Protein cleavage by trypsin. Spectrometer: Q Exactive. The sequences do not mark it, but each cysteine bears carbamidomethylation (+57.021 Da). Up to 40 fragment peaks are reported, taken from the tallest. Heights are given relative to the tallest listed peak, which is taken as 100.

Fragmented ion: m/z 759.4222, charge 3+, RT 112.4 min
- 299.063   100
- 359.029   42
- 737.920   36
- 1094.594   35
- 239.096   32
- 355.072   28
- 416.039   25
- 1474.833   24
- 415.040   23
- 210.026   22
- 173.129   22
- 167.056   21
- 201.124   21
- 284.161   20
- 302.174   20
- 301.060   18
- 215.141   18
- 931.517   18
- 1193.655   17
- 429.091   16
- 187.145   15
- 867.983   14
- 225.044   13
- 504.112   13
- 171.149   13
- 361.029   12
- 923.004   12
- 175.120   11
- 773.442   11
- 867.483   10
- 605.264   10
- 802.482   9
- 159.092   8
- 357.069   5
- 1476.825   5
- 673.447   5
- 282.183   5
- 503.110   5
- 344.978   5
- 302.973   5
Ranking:
1) SLTLQSTAPALVYEEGSLIKR (99%)
Modifications: none
Theoretical neutral mass: 2275.2424 Da
Precursor mass error: +1.1 ppm
Share of listed intensity explained: 39%
Backbone bonds with an ion: 11 of 20
Precursor neutral mass: 2275.245 Da
Annotation:
173.129: a2
175.120: y1
201.124: b2
282.183: int PAL
284.161: b3-H2O
302.174: b3
673.447: y6
737.920: y13 2+
773.442: y14 2+
802.482: y7
867.483: y16 2+
867.983: y16 2+ M+1
923.004: y17-NH3 2+
931.517: y8
1094.594: y9
1193.655: y10
1474.833: y13